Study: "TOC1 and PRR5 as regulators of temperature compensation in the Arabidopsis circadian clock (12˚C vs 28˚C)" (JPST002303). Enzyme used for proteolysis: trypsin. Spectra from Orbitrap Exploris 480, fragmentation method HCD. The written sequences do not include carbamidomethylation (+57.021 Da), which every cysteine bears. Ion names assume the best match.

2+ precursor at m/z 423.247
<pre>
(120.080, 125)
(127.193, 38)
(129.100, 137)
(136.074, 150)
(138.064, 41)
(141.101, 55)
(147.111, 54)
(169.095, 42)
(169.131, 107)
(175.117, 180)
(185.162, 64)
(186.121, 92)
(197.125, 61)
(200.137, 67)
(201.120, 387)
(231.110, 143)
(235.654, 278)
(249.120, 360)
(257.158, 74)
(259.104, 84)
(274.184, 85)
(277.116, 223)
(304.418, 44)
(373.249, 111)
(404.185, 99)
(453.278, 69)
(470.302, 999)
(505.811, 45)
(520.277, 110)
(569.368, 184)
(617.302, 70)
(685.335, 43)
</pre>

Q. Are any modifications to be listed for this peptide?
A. No, none to report.

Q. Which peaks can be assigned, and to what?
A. 175.12: y1, 274.18: y2, 373.25: y3, 470.30: y4, 235.65: y4^2+, 569.37: y5, 277.12: b2, 257.16: y2-NH3, 453.28: y4-NH3, 259.10: b2-H2O, 249.12: a2, 169.13: int VP-CO, 197.13: int VP, 120.08: F immonium

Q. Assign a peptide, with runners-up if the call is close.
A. EFVPVVR
Conf.: 0.99
Other contenders: none